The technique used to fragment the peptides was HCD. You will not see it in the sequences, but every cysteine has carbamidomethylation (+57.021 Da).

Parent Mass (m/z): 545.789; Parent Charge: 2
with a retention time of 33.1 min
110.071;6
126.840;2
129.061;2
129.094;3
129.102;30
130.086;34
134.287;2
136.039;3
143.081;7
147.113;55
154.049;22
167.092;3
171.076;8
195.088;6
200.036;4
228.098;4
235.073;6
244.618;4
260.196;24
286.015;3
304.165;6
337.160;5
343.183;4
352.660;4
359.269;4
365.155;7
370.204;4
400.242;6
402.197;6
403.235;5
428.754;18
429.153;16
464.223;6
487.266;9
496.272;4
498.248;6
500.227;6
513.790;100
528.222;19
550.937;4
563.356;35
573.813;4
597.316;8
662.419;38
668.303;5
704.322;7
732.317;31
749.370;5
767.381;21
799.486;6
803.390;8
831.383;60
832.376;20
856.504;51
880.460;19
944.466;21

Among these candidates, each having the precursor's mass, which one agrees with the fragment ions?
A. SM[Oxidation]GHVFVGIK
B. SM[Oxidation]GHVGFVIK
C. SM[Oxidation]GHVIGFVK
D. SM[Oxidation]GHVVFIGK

SM[Oxidation]GHVGFVIK, labeled B. For the b and y ions, the match counts are 13 for A, 15 for B, 11 for C and 11 for D.

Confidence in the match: confident, 99%
Ion assignments:
p-CH4SO²⁺ 513.790
b8 831.383
y1 147.113
y8 856.504
y6 662.419
y5 563.356
y1-NH3 130.086
b7 732.317
y1-H2O 129.102
y2 260.196
b9 944.466
b8-CH4SO 767.381
b5 528.222
y8²⁺ 428.754
b4 429.153
b2-CH4SO 171.076
a8 803.390
a7 704.322
b4-CH4SO 365.155
y7²⁺ 400.242
b2 235.073
GH internal 195.088
a5 500.227
VGF internal 304.165
imm. H 110.071
y7 799.486
b5-CH4SO 464.223
VGFV internal 403.235
b3-CH4SO 228.098
y3 359.269
GH-CO internal 167.092